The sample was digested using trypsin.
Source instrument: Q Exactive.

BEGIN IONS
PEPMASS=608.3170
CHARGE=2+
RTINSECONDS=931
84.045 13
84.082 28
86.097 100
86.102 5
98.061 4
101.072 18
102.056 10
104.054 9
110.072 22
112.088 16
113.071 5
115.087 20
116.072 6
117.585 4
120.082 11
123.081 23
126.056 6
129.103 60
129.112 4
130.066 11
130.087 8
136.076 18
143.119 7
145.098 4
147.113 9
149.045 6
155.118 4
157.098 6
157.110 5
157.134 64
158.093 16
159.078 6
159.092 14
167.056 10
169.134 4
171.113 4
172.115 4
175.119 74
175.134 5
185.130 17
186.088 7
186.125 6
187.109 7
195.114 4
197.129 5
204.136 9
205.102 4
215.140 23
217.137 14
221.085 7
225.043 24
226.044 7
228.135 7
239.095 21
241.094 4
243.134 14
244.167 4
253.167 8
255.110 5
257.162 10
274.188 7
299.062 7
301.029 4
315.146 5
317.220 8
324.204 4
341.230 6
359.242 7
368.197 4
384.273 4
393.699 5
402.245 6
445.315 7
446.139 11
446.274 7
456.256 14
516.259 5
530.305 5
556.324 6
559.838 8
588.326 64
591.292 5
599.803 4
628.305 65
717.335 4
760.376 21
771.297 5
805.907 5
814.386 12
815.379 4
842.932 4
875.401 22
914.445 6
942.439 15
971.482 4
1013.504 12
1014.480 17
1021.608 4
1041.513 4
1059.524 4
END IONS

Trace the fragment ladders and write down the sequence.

For the precursor at m/z 608.3170 in charge state 2+, the neutral mass is 1214.619 Da.

Reading from the C-terminal end, the y series starts at water plus a proton (19.018):
y1 175.119: +156.101 = R
y2 274.188: +99.069 = V
y3 402.245: +128.057 = Q
y4 588.326: +186.081 = W
y6 760.376: +172.050 = a gap that may be D + G (this step gives no order)
y7 875.401: +115.025 = D
Going from the last y ion to the whole peptide (MH+): 340.23 = a stretch that the mass alone does not identify

Here is the b series, read from the N-terminus and starting from a proton (1.007):
b2 185.130: +184.123 = a gap that may be A + L/I (this step gives no order)
b3 341.230: +156.100 = R
b4 456.256: +115.026 = D
b6 628.305: +172.049 = a gap that may be D + G (this step gives no order)
b7 814.386: +186.081 = W
b8 942.439: +128.053 = Q
b9 1041.513: +99.074 = V
What remains between the final b ion and the whole peptide (MH+, less water)? 156.10 = R

Together the steps give (184.123 Da)RD(172.049 Da)WQVR, with each open stretch written as its mass.

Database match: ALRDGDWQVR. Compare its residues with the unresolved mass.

AL weighs 184.121, for the gap of 184.123.
GD weighs 172.048, for the gap of 172.049.
Calculated mass 1214.616 Da; observed 1214.619 Da.

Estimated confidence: 0.99
Peak identities: 84.045 immonium Q-NH3, 86.097 immonium L/I, 101.072 immonium Q, 112.088 immonium R-NH3, 157.110 y1-H2O, 157.134 a2, 158.093 y1-NH3, 159.092 immonium W, 175.119 y1, 185.130 b2, 228.135 int(QV), 257.162 y2-NH3, 274.188 y2, 315.146 int(WQ), 324.204 b3-NH3, 341.230 b3, 402.245 y3, 456.256 b4, 516.259 y8(2+), 588.326 y4, 599.803 precursor-NH3(2+), 628.305 b6, 760.376 y6, 814.386 b7, 875.401 y7, 914.445 a8, 942.439 b8, 1014.480 y8-NH3, 1041.513 b9